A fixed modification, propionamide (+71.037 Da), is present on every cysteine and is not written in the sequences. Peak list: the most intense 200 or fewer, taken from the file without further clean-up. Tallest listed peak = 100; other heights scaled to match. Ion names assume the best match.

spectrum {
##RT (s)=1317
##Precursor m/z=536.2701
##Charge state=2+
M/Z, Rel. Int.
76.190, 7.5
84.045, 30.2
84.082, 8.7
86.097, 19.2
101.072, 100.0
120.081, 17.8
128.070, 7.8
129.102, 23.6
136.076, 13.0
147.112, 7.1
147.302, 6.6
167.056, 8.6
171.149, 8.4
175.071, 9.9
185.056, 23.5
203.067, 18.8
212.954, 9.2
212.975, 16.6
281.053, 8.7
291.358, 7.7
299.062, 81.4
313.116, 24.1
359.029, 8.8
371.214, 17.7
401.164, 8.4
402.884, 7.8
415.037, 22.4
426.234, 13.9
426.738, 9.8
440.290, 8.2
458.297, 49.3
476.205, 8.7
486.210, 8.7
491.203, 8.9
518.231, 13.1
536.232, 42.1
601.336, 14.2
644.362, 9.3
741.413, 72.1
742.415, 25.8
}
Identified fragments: Imm-Q-NH3 (84.045), Imm-K-NH3 (84.082), Imm-L/I (86.097), Imm-Q (101.072), y1-H2O (129.102), y1 (147.112), a2 (175.071), b2-H2O (185.056), b2 (203.067), b3-H2O (313.116), y7++ (371.214), y8-H2O++ (426.234), y8-H2O++ isotope (426.738), y4-H2O (440.290), y4 (458.297), y6 (644.362), y7 (741.413), y7 isotope (742.415)
Suggested sequence: DSQPADPTLK
Reliability: 0.99
Also possible: -
PTMs: none; Formula: C45H74N12O18; Monoisotopic mass: 1070.5244 Da; Explained intensity: 58%; Bonds covered: 5 of 9; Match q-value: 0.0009; Protein: Glutathione S-transferase theta-1 (GSTT1, Q2NL00); Organism: Bos taurus; Observed mass: 1070.526 Da; Order not shown by the fragments: D1-S2, A5-D6, P7-L9

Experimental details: The sample was taken from Bos taurus. The sample was digested using trypsin. Instrument of acquisition: Q Exactive HF.